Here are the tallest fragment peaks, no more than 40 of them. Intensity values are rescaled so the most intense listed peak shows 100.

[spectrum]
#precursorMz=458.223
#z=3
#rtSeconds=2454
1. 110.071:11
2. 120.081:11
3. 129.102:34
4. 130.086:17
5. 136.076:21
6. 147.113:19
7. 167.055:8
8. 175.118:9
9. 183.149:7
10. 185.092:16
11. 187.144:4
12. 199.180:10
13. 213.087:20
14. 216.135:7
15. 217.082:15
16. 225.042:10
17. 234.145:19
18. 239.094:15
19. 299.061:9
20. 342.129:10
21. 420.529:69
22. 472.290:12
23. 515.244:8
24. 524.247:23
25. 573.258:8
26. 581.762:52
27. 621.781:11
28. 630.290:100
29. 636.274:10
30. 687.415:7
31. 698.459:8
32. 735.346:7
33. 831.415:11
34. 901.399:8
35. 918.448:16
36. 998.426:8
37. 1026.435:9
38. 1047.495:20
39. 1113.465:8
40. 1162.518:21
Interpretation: LPDESFRMYSK - firm
Modified residues: none
Formula: C61H93N15O19S
Calculated mass: 1371.6493 Da
Share of listed intensity explained: 77%
Bonds covered: 7 of 10
Taxon: Homo sapiens
Stretches of unproven order: F6-Y9
Marked peaks: {"F immonium": 120.081, "y(1)-H2O": 129.102, "y(1)-NH3": 130.086, "Y immonium": 136.076, "y(1)": 147.113, "a(2)": 183.149, "internal-PD-CO": 185.092, "internal-PD": 213.087, "y(2)-H2O": 216.135, "internal-ES": 217.082, "y(2)": 234.145, "internal-PDE": 342.129, "y(10)+++": 420.529, "y(8)-H2O++": 515.244, "y(8)++": 524.247, "y(9)++": 581.762, "y(10)-NH3++": 621.781, "y(10)++": 630.290, "y(6)": 831.415, "y(7)": 918.448, "y(8)": 1047.495, "y(9)": 1162.518}

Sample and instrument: Biological source: Homo sapiens. Proteolysis: trypsin. Fragmentation was done with HCD.